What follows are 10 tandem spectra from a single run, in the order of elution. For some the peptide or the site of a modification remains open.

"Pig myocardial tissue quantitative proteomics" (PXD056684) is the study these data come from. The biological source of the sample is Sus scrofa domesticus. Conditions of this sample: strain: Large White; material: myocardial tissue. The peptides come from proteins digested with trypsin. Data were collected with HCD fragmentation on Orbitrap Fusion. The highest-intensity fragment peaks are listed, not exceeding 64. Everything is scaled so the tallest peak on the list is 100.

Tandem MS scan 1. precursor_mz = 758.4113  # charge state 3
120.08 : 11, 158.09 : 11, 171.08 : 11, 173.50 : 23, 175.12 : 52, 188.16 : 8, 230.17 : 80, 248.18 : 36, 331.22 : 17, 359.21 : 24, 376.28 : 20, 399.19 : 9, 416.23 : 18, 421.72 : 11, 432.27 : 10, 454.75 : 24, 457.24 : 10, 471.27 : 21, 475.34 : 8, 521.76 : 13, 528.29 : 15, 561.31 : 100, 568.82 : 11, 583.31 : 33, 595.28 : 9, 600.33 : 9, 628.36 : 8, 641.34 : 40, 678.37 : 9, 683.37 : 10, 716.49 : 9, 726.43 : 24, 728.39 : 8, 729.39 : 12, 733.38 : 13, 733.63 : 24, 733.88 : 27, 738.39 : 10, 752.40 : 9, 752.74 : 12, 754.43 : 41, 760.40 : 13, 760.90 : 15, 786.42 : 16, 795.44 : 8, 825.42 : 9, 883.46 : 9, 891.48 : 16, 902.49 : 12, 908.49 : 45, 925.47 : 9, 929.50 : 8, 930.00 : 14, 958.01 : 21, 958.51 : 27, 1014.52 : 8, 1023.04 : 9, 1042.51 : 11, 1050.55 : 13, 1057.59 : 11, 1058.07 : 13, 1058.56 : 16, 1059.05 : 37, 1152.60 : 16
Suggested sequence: (+229.16)-EGPAGLP(+15.99)GIDGRP(+15.99)GPIGPAGAR
Chance of being right: 70%
Assigned peaks:
158.09: y1-NH3
171.08: int P(+15.99)G
175.12: y1
230.17: whole tag
331.22: a1
359.21: b1
399.19: int P(+15.99)GID
416.23: b2
454.75: y10++
471.27: y5
528.29: y6
561.31: y12++
641.34: b5
683.37: b12++
726.43: a6
754.43: b6
760.40: y16++
760.90: y16++ 13C
795.44: y9
908.49: y10
929.50: y20++
930.00: y20++ 13C
958.01: y21++
958.51: y21++ 13C
1152.60: b10

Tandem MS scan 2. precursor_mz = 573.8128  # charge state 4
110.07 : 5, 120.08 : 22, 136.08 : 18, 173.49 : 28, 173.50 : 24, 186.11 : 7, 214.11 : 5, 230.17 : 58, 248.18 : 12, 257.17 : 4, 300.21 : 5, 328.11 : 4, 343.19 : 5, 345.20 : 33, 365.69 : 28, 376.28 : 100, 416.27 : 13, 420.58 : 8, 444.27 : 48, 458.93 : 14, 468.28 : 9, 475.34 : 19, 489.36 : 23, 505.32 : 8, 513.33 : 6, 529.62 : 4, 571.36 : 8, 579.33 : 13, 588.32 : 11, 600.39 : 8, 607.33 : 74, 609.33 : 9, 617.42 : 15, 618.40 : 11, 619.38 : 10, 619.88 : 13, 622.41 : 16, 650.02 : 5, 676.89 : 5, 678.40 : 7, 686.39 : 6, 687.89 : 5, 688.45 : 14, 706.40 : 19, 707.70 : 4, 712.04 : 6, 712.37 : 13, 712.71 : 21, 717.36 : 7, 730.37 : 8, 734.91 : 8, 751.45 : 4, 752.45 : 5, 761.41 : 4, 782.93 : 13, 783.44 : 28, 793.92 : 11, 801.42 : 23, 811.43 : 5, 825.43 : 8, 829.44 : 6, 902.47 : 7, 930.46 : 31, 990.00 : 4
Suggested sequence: (+229.16)-DVYVPDDK(+229.16)EEFVK(+229.16) with a sodium ion in place of a proton (+21.982 Da) (unlocalised)
Chance of being right: 90%
Assigned peaks:
120.08: imm. F
136.08: imm. Y
230.17: whole tag
328.11: int PDD
345.20: b1
376.28: y1
416.27: a2
420.58: y6+++
444.27: b2
458.93: y7+++
475.34: y2
529.62: y9+++
579.33: a3
588.32: int DDK(+229.16)
607.33: b3
622.41: y3
650.02: y12+++
678.40: a4
687.89: y7++
706.40: b4
751.45: y4
793.92: y9++

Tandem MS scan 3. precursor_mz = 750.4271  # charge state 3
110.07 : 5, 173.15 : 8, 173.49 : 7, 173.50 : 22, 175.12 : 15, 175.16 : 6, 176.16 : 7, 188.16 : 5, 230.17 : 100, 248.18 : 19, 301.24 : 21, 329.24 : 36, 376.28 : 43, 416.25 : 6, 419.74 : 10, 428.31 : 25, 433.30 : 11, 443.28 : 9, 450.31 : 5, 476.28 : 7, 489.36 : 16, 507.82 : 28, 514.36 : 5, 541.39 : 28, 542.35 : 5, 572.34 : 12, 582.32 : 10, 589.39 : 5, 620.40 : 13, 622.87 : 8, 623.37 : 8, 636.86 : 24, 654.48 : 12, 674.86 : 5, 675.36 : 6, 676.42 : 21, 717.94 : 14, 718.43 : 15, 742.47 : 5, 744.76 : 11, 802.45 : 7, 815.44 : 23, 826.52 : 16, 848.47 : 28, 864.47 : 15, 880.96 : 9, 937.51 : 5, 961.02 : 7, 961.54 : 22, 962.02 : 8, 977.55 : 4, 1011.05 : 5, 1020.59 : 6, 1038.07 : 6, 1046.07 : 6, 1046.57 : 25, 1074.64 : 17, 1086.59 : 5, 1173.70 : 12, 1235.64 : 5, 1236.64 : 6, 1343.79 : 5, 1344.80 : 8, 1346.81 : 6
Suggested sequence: (+229.16)-VNVK(+229.16)N(+0.98)EEIDEMIK(+229.16)
Chance of being right: 99%
Mods: a TMT 6/10/11-plex tag on the N-terminus, a TMT 6/10/11-plex tag on K4, deamidation on N5 and a TMT 6/10/11-plex tag on K13
Assigned peaks:
230.17: whole tag
301.24: a1
329.24: b1
376.28: y1
443.28: b2
450.31: b4++
489.36: y2
507.82: b5++
514.36: a3
542.35: b3
572.34: b6++
620.40: y3
636.86: b7++
744.76: precursor-NH3+++
815.44: b10++
864.47: y5
880.96: b11++
937.51: b12++
961.02: y12++
977.55: y6
1235.64: y8
1236.64: y8 13C

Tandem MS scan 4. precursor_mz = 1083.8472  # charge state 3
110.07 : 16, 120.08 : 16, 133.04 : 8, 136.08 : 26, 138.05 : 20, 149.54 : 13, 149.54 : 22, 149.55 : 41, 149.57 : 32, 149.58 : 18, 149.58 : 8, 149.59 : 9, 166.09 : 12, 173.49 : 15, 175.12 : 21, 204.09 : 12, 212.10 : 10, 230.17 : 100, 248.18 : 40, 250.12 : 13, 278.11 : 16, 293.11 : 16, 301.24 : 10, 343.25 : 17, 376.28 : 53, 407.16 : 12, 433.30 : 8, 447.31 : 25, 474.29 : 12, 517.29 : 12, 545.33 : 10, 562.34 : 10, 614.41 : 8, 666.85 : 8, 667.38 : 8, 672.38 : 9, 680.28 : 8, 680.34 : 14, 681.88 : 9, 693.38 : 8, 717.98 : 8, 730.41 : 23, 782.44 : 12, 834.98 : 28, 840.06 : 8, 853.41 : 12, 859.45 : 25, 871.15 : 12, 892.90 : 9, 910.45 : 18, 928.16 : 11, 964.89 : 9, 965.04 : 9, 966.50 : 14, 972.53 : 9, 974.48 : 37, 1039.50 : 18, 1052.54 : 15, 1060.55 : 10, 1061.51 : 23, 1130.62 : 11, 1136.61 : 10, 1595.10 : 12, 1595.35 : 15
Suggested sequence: (+229.16)-YDATMVEINPM(+15.99)VEDSDGAVLC(+57.02)MDAK(+229.16) via the M+1 peak
Chance of being right: 75%
Not ruled out: (+229.16)-YDATMVEINP(+15.99)MVEDSDGAVLC(+57.02)MDAK(+229.16) via the M+1 peak - 10%
The fragments leave the site open.
Organism: Sus scrofa
Assigned peaks (best match):
133.04: imm. C(cam)
136.08: imm. Y
230.17: whole tag
376.28: y1
447.31: y2
562.34: y3
680.34: b4
693.38: y4
853.41: y5
910.45: b6
966.50: y6
1039.50: b7
1136.61: y8

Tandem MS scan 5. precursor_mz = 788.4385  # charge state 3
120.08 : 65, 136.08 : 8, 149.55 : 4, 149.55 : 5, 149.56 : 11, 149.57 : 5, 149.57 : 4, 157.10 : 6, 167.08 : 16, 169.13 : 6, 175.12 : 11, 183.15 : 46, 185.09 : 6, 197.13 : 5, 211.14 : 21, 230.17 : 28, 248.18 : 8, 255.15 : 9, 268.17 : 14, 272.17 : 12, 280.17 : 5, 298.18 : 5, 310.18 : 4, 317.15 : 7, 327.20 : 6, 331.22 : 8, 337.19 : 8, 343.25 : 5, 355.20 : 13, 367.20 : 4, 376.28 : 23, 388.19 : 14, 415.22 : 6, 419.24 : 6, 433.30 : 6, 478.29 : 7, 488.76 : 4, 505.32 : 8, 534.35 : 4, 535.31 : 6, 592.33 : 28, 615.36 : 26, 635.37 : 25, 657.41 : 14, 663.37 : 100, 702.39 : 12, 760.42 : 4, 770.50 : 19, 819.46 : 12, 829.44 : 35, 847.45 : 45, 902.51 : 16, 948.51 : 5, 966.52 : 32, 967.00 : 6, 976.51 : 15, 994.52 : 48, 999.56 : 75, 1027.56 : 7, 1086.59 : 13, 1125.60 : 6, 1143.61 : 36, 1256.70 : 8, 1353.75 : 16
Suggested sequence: (+229.16)-LLSNLFANYAGAD(-18.01)TPVEK(+229.16)
Chance of being right: 35%
Assigned peaks:
120.08: imm. F
136.08: imm. Y
230.17: whole tag
343.25: b1
376.28: y1
505.32: y2
657.41: b4
770.50: b5
1027.56: y8

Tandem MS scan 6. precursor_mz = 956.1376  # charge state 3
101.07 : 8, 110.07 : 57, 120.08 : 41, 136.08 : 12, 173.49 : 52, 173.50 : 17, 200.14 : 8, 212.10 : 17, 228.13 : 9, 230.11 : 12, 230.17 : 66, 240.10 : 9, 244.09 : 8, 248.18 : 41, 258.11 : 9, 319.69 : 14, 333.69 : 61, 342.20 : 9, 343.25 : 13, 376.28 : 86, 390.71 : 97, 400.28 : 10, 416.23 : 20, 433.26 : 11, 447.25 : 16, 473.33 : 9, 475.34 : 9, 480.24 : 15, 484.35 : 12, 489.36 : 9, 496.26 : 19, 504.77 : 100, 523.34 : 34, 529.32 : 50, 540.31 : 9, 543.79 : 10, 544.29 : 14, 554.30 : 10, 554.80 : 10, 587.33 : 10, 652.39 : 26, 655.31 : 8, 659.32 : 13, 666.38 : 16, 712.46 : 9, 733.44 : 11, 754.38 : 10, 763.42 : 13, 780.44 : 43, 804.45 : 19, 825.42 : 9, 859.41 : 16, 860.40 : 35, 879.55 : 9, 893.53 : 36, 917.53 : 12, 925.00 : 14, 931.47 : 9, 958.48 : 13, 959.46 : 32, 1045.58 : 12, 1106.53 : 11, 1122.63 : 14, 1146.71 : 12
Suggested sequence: (+229.16)-ADGAN(+0.98)SNVFSM(+15.99)FEQTQIQEFK(+229.16)
Chance of being right: 95%
Mods: a TMT 6/10/11-plex tag on the N-terminus, deamidation on N5, oxidation on M11 and a TMT 6/10/11-plex tag on K21; Organism: Sus scrofa
Assigned peaks:
101.07: imm. Q
120.08: imm. F
230.17: whole tag
244.09: int DGA
376.28: y1
416.23: b2
523.34: y2
544.29: b4
652.39: y3
659.32: b5
763.42: y4-NH3
780.44: y4
860.40: b7
893.53: y5
931.47: a8
959.46: b8
1106.53: b9
1122.63: y7

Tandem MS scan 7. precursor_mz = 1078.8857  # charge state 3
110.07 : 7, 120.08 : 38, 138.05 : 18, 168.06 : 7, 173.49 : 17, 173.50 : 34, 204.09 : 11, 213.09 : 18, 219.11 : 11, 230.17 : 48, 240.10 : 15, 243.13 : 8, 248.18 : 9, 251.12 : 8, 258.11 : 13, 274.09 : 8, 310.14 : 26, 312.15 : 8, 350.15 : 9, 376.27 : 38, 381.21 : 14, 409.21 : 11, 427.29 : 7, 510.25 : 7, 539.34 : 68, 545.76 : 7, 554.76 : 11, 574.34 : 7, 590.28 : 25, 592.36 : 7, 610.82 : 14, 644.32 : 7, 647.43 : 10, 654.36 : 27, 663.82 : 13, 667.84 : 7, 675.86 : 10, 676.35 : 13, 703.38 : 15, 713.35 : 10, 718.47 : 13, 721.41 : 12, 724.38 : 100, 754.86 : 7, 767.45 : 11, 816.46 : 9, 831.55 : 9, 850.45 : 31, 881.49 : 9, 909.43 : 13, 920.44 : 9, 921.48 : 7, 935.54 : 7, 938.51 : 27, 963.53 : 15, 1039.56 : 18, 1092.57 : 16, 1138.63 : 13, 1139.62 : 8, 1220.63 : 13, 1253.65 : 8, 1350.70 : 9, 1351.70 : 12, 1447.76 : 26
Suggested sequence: FSK(+229.16)EEIEQMFAAFPPDVTGNLDYK(+229.16)
Chance of being right: 99%
Mods: a TMT 6/10/11-plex tag on K3 and a TMT 6/10/11-plex tag on K24
Assigned peaks:
120.08: imm. F
213.09: int PD
219.11: int FA
230.17: whole tag
240.10: int EQ-H2O
243.13: int EI
258.11: int EQ
310.14: int PPD
312.15: int PDV
350.15: int MFA
376.27: y1
409.21: int PPDV
510.25: int PPDVT
539.34: y2
592.36: b3
610.82: b8++
654.36: y3
675.86: y10++
703.38: int SK(+229.16)EE
721.41: b4
724.38: y11++
767.45: y4
850.45: b5
881.49: y5
921.48: y6-NH3
935.54: a6
938.51: y6
963.53: b6
1039.56: y7
1092.57: b7
1138.63: y8
1220.63: b8
1253.65: y9
1350.70: y10
1351.70: y10 13C
1447.76: y11

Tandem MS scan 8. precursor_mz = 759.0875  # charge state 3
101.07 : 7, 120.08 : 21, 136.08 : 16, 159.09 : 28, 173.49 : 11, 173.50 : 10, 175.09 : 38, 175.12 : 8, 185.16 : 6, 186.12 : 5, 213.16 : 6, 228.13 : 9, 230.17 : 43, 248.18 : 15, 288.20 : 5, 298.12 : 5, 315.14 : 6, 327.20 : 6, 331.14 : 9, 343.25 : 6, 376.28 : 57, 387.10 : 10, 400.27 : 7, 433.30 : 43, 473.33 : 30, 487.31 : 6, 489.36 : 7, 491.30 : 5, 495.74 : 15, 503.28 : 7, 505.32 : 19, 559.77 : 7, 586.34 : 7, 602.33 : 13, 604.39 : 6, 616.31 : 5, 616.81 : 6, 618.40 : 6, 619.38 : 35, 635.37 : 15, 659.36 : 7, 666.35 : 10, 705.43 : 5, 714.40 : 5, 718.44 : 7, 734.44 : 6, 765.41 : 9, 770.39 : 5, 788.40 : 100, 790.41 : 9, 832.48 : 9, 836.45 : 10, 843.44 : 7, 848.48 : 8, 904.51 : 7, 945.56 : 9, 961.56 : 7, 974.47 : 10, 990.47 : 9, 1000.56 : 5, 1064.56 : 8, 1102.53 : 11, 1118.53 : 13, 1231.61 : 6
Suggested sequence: (+229.16)-GLSDGEW(+15.99)QLVLNVWGK(+229.16)
Chance of being right: 75%
Assigned peaks:
101.07: imm. Q
159.09: imm. W
185.16: int LV-CO
213.16: int LV
228.13: int LN
230.17: whole tag
327.20: int VLN
331.14: int W(+15.99)Q
376.28: y1
400.27: b2
433.30: y2
487.31: b3
602.33: b4
619.38: y3
659.36: b5
718.44: y4
770.39: b6-H2O
788.40: b6
832.48: y5
945.56: y6
990.47: b7
1118.53: b8
1231.61: b9

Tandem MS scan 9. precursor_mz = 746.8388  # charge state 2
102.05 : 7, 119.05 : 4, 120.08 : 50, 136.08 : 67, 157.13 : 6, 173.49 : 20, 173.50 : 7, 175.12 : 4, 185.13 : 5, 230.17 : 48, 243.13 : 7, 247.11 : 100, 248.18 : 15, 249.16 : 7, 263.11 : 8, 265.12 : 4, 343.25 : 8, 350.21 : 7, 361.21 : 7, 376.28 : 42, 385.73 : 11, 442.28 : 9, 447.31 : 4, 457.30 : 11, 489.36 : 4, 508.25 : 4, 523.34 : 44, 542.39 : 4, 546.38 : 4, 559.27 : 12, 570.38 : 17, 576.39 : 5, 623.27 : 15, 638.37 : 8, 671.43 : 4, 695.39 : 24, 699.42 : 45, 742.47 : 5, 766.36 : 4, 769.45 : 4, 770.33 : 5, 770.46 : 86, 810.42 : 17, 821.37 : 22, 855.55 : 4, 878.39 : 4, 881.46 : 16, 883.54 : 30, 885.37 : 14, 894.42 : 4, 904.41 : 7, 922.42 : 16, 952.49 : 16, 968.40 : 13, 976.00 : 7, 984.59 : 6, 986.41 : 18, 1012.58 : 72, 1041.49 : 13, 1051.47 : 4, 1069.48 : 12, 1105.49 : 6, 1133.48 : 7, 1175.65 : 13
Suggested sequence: (+229.16)-MM(+15.99)DFDTFLPM
Chance of being right: 95%
Mods: a TMT 6/10/11-plex tag on the N-terminus and oxidation on M2; Specificity: one end was not made by the enzyme
Assigned peaks:
120.08: imm. F
230.17: whole tag
247.11: y2
361.21: b1
508.25: b2
559.27: b3-CH4SO
623.27: b3
770.33: b4
821.37: b5-CH4SO
885.37: b5
922.42: b6-CH4SO
968.40: b6-H2O
986.41: b6
1069.48: b7-CH4SO
1105.49: a7
1133.48: b7

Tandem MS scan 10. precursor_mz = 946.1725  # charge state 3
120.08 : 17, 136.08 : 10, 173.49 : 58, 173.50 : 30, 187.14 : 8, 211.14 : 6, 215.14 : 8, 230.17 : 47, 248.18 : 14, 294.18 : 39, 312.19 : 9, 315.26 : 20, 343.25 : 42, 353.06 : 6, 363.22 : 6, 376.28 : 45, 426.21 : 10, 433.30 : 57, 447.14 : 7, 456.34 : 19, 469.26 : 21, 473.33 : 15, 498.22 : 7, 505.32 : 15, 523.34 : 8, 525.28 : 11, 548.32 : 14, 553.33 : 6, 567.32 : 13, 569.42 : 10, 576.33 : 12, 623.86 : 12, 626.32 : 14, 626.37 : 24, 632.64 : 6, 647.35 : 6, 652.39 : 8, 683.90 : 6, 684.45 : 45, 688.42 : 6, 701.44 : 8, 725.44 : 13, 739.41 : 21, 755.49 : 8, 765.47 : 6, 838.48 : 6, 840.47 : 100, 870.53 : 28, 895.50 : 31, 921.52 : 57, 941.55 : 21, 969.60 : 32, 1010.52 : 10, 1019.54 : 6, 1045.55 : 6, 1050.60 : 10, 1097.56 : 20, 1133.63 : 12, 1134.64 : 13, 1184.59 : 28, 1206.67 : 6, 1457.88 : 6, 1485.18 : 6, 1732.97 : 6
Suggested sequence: (+229.16)-IPADVDPLTITSSLSSDGVLTVN(-17.03)GPR
Chance of being right: 70%
Assigned peaks:
230.17: whole tag
294.18: int PLT-H2O
312.19: int PLT
315.26: a1
343.25: b1
426.21: y4
498.22: int PADVD
525.28: y5
626.32: y6
626.37: b4
725.44: b5
739.41: y7
838.48: y8
840.47: b6
895.50: y9
1010.52: y10
1050.60: b8
1097.56: y11
1133.63: b9-H2O
1134.64: b9-H2O 13C
1184.59: y12